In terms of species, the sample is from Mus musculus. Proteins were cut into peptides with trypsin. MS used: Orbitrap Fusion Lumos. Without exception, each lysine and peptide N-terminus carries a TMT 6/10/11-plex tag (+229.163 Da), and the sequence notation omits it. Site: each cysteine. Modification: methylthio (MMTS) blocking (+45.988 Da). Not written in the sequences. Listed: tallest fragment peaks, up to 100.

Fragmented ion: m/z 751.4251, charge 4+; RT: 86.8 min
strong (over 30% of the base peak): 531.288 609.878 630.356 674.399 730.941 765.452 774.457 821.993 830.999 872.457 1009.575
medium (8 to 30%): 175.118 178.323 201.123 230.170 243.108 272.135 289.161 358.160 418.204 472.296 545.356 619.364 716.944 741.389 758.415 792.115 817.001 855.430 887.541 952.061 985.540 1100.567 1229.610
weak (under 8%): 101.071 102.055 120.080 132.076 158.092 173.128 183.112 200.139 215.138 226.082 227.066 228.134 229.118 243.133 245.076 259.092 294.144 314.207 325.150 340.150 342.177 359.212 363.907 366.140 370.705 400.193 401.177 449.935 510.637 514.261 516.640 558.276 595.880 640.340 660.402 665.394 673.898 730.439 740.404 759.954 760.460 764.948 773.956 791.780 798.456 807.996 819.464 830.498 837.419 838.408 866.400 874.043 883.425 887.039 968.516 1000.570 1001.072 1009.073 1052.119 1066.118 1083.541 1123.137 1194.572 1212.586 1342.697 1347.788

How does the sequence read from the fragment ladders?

Precursor m/z 751.4251 at 4+ works out to 3001.671 Da neutral mass.

y series, C-terminal end first, starting from the mass of water plus a proton (19.018):
y1 175.118: +156.100 = R
y2 289.161: +114.043 = N
y3 418.204: +129.043 = E
y4 531.288: +113.084 = L/I
y5 630.356: +99.068 = V
y6 758.415: +128.059 = Q
y7 872.457: +114.042 = N
y8 985.540: +113.083 = L/I
y9 1100.567: +115.027 = D
y10 1229.610: +129.043 = E
y11 1342.697: +113.087 = L/I
MH+ minus the last y ion: 1659.98 = residues not identified by this step

b series from the N-terminal end, starting value H+ (1.007):
b1 359.212: +358.205 = E with the terminal +229.16
b2 472.296: +113.084 = L/I
b3 619.364: +147.068 = F
b? 1347.788: +728.424 = residues not identified by this step

The complement of y 1342.697 lies 313.20 from b 1347.788: residues not identified by this step

Putting the steps together: ELF<728.424><313.20>LEDLNQVLENR. This is not a full sequence. Read L as L or I.

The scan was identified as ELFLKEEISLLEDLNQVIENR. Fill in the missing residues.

728.424 Da is LK[TMT6plex]EE, whose residues add up to 728.427.
313.20 Da is ISL, whose residues add up to 313.200.
The whole peptide comes to 3001.674 Da, against 3001.671 measured.

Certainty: 99%
Matched peaks: 1009.575 = b13++; 774.457 = b9++; 674.399 = b7++; 531.288 = y4+; 765.452 = b9-H2O++; 830.999 = b10++; 630.356 = y5+; 730.941 = b8++; 872.457 = y7+; 821.993 = b10-H2O++; 609.878 = b6++; 289.161 = y2+; 545.356 = b5++; 887.541 = b11++; 418.204 = y3+; 758.415 = y6+; 952.061 = b12++; 1100.567 = y9+; 619.364 = b3+; 855.430 = y7-NH3+; 1229.610 = y10+; 358.160 = int. LED; 175.118 = y1+; 985.540 = y8+; 741.389 = y6-NH3+; 201.123 = int. IS; 472.296 = b2+; 272.135 = y2-NH3+; 230.170 = cleaved tag; 243.108 = int. NQ; 359.212 = b1+; 1212.586 = y10-NH3+; 243.133 = int. EI; 1001.072 = b13-H2O++ isotope; 1123.137 = b15++; 1066.118 = b14++; 1083.541 = y9-NH3+; 102.055 = immonium E; 342.177 = int. NQV; 1000.570 = b13-H2O++; 514.261 = y4-NH3+; 215.138 = int. EI-CO; 228.134 = int. LN; 401.177 = y3-NH3+; 245.076 = int. ED; 740.404 = y6-H2O+; 400.193 = y3-H2O+; 968.516 = y8-NH3+; 183.112 = int. IS-H2O; 101.071 = immonium Q; 370.705 = y6-H2O++; 314.207 = int. ISL; 200.139 = int. LN-CO; 1342.697 = y11+; 120.080 = immonium F; 227.066 = int. ED-H2O; 1347.788 = b7+; 158.092 = y1-NH3+; 173.128 = int. IS-CO; 665.394 = b7-H2O++; 229.118 = int. DL; 259.092 = int. EE; 340.150 = int. LED-H2O